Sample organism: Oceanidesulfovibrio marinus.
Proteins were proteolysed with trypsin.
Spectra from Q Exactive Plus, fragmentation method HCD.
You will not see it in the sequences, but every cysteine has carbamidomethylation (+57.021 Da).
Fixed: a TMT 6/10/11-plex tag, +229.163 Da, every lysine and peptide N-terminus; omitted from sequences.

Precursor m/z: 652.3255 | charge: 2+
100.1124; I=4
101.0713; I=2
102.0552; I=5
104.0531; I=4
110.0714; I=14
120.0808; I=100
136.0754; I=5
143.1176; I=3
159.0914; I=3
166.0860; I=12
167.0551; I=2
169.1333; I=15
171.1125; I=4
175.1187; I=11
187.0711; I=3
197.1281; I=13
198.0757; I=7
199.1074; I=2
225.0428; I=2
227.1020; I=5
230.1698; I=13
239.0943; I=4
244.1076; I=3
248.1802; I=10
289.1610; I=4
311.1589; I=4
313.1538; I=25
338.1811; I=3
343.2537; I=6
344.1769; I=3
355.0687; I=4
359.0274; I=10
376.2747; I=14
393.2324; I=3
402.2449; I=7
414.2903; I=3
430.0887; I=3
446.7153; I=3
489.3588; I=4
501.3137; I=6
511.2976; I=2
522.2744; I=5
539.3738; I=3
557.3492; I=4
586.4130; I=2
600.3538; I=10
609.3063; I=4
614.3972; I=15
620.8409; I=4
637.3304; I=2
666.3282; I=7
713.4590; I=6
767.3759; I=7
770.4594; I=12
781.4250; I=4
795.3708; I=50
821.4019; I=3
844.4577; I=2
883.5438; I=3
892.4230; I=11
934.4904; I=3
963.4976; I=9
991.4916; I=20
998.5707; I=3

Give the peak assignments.
102.06 (immonium E), 120.08 (immonium F), 136.08 (immonium Y), 166.09 (y1), 169.13 (internal PV-CO), 187.07 (internal GE), 197.13 (internal PV), 199.11 (internal EP-CO), 227.10 (internal EP), 230.17 (cleaved tag), 313.15 (y2), 393.23 (b1), 522.27 (b2), 609.31 (b3), 666.33 (b4), 767.38 (a5), 795.37 (b5), 892.42 (b6), 963.50 (a7), 991.49 (b7)

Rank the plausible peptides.
YESGEPVFF (prob. 99%)

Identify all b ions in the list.
b1, b2, b3, b4, b5, b6 and b7.